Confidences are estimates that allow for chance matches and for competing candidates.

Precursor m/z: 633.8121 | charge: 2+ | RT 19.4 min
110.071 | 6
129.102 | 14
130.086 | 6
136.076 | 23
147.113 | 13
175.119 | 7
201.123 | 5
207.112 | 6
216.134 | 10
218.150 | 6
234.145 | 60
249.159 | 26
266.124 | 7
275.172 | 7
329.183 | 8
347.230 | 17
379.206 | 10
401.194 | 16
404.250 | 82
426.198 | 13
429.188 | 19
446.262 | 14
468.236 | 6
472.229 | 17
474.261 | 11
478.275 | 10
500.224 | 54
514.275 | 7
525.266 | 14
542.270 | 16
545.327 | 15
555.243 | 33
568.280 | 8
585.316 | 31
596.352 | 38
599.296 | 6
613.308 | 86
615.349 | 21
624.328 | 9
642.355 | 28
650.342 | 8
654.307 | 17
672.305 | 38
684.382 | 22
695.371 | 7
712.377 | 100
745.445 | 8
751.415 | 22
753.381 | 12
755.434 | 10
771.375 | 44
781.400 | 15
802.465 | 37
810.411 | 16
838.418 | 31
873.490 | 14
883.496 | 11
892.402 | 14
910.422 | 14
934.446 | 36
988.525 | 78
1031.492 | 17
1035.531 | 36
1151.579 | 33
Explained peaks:
ion	m/z
y1+	147.113
y2+	234.145
y3+	347.230
y4+	404.250
y5+	555.243
y6+	654.307
b4+	429.188
b5+	500.224
b6+	613.308
b7+	712.377
y1-H2O+	129.102
y1-NH3+	130.086
y2-H2O+	216.134
a2+	207.112
a4+	401.194
a5+	472.229
a6+	585.316
a7+	684.382
internal-GHA	266.124
internal-GHAL	379.206
immonium H	110.071
immonium Y	136.076
Call: AYGHALVC(+47.98)GLSK
Match probability: 90%
Chemical formula: C54H87N15O18S | Precursor error: +1.8 ppm | Intensity explained: 46% | Bonds covered: 8 of 11 | Stretches of unproven order: A1-H4

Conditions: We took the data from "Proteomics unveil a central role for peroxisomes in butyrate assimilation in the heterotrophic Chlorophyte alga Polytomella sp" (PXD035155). This one is from Polytomella sp. SAG 198.80. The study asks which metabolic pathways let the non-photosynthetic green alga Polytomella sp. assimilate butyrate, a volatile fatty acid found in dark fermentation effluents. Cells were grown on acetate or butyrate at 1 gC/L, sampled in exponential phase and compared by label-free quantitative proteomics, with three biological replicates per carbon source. Recorded for this sample: strain: SAG 198.80; material: cells; medium: HAP medium with acetate (1 gC/L); time: exponential growth phase. Digested with trypsin. Mass spectrometer used: Q Exactive HF.